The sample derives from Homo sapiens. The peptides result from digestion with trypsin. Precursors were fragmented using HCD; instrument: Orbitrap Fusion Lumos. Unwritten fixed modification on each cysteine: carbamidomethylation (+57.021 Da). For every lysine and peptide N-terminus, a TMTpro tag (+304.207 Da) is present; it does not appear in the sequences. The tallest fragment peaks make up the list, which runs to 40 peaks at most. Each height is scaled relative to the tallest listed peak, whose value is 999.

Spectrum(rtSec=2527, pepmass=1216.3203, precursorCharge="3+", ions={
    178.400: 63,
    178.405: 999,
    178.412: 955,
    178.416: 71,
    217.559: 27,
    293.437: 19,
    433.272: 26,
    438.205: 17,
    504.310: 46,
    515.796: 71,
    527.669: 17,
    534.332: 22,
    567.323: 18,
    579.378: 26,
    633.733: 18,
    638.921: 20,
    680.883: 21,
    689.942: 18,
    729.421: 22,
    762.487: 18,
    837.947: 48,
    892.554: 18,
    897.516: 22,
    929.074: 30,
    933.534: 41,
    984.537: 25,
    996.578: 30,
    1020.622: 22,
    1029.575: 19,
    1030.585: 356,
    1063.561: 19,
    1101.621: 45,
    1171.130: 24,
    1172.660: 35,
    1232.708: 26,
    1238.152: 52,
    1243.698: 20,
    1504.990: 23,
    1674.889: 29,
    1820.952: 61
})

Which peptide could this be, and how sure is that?
QAPQPAVHVQGQEPLTASM(+15.99)LAAAPPQEQK
P(correct): 0.95
Close rivals: none close

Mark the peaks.
579.378 is y2, 933.534 is y5, 1030.585 is y6, 515.796 is y6^2+, 1101.621 is y7, 1172.660 is y8, 1243.698 is y9, 433.272 is b1, 504.310 is b2, 729.421 is b4, 897.516 is b6, 996.578 is b7, 567.323 is b8^2+, 1232.708 is b9, 680.883 is b10^2+, 1674.889 is b13, 837.947 is b13^2+, 1238.152 is b21^2+, 984.537 is b16-H2O^2+, 1063.561 is b18-H2O^2+

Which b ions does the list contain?
b1, b2, b4, b6, b7, b8, b9, b10, b13 and b21.

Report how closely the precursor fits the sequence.
We calculate m/z 1216.3217, so the error is -1.2 ppm.